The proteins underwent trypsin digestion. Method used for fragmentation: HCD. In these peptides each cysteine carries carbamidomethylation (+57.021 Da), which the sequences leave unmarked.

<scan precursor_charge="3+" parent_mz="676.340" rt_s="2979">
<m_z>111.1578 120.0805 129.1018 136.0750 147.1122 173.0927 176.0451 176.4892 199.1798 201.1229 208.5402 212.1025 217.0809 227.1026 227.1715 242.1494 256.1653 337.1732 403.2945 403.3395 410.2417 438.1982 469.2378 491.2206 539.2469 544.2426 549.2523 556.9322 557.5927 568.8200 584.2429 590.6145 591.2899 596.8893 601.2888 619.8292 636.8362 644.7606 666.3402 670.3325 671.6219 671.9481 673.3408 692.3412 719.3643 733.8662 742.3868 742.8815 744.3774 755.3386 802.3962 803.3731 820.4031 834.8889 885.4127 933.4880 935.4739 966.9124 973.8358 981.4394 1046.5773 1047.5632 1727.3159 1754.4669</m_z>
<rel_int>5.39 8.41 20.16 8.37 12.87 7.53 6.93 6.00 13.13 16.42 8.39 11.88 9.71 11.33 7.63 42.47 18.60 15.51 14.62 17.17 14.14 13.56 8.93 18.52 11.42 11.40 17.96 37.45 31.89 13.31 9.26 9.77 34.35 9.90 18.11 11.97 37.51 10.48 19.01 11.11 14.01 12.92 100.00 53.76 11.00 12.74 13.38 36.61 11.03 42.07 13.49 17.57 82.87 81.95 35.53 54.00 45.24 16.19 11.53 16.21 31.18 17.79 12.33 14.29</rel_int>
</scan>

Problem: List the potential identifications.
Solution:
- [Carbamyl]-LQCVPNPELLQTEDSLK	firm

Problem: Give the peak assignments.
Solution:
- 129.1018: a1
- 147.1122: y1
- 438.1982: internal PNPE
- 591.2899: y5
- 636.8362: y11++
- 670.3325: precursor-H2O+++
- 692.3412: y6
- 733.8662: y13-NH3++
- 742.3868: y13++
- 755.3386: b6
- 802.3962: y7-H2O
- 803.3731: y7-NH3
- 820.4031: y7
- 933.4880: y8
- 981.4394: b8
- 1046.5773: y9

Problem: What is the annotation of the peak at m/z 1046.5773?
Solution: You are looking at y9 at m/z 1046.5773, which corresponds to the last 9 residues (LLQTEDSLK), charge 1+.

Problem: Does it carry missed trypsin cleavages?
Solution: Count: 0.

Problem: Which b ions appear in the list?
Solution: b6 and b8.